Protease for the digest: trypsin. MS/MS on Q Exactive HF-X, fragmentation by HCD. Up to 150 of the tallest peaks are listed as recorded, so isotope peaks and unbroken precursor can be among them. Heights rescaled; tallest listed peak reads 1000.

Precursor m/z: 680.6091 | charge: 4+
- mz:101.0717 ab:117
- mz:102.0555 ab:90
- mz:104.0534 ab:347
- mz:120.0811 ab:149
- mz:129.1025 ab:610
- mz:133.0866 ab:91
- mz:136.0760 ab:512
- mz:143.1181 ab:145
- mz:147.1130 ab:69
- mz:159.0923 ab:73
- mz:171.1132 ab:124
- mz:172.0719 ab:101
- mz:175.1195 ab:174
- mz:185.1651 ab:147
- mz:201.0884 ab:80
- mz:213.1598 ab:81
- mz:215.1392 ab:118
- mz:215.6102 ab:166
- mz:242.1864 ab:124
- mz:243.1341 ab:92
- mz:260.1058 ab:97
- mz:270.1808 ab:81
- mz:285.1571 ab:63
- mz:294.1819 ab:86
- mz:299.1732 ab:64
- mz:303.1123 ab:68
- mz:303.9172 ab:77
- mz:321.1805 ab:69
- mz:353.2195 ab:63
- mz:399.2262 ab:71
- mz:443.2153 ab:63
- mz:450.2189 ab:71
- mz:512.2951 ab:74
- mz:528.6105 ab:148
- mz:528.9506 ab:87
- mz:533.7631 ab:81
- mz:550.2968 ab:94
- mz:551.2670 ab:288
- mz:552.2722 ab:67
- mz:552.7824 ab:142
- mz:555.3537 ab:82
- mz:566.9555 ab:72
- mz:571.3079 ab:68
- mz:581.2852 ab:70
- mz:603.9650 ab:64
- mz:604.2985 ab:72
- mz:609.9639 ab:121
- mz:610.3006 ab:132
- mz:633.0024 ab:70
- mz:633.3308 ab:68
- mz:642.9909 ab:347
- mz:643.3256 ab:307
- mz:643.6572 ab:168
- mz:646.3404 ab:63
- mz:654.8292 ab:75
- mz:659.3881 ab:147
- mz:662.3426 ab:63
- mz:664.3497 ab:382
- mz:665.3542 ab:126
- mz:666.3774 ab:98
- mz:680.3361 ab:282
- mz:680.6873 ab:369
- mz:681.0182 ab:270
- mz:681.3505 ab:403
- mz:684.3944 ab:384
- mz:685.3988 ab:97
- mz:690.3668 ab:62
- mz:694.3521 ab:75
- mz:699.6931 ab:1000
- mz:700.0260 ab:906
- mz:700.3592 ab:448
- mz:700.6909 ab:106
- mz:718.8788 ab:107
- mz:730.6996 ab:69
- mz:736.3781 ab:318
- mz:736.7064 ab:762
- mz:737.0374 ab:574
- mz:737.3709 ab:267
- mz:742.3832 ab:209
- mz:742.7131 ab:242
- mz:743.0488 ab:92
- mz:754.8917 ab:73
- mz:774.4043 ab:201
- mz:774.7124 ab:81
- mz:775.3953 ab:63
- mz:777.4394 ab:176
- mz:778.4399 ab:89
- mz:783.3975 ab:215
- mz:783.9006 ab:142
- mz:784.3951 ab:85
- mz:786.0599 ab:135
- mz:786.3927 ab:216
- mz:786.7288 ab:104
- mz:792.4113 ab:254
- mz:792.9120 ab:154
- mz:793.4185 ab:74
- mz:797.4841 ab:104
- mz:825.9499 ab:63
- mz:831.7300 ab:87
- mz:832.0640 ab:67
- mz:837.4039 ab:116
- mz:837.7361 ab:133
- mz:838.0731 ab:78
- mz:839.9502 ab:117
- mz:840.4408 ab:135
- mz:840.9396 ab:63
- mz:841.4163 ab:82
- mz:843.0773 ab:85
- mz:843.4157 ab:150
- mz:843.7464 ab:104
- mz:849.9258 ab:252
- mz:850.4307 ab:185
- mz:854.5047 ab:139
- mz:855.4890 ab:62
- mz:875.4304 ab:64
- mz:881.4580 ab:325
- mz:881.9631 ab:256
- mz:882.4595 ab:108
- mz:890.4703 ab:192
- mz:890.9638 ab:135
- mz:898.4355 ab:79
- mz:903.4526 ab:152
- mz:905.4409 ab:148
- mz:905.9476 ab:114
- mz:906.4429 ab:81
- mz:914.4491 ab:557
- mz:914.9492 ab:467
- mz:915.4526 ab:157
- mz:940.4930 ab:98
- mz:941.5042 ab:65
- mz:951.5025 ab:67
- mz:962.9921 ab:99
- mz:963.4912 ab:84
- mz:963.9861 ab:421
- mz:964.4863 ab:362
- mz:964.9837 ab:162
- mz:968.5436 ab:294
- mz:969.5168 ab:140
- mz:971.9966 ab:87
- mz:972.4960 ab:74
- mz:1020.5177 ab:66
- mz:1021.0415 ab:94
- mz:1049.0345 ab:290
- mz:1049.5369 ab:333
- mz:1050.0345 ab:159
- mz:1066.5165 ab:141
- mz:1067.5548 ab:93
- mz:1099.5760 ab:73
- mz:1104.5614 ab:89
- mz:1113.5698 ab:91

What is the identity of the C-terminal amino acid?
Lysine, symbol K.

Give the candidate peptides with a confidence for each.
KLNVSSDTIQHGVEGLTYLLTESSK - confident, 99%

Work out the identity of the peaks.
129.1025 = y1-H2O, 136.0760 = Imm-Y, 664.3497 = y6, 881.4580 = y16++, 551.2670 = y5, 881.9631 = y16++ 13C, 783.3975 = b15++, 774.4043 = b15-H2O++, 890.4703 = b17++, 777.4394 = y7, 783.9006 = b15++ 13C, 665.3542 = y6 13C, 242.1864 = b2, 839.9502 = b16++, 101.0717 = Imm-Q, 882.4595 = y16++ 13C2, 962.9921 = b18-H2O++, 940.4930 = y8, 102.0555 = Imm-E, 778.4399 = y7 13C, 971.9966 = b18++, 784.3951 = b15++ 13C2, 963.4912 = b18-H2O++ 13C, 972.4960 = b18++ 13C, 754.8917 = b14++, 399.2262 = int. VEGL, 450.2189 = y4, 147.1130 = y1, 321.1805 = y3, 552.2722 = y5 13C, 941.5042 = y8 13C, 646.3404 = y6-H2O, 662.3426 = y12-NH3++, 690.3668 = b13++

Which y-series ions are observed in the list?
y1, y3, y4, y5, y6, y7, y8 and y16.

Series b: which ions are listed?
b2, b13, b14, b15, b16, b17 and b18.

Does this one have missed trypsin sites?
No cut occurred after K1, so the count is 1.

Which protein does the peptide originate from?
COMM domain-containing protein 2 (Commd2, Q8BXC6), residues 50 to 74.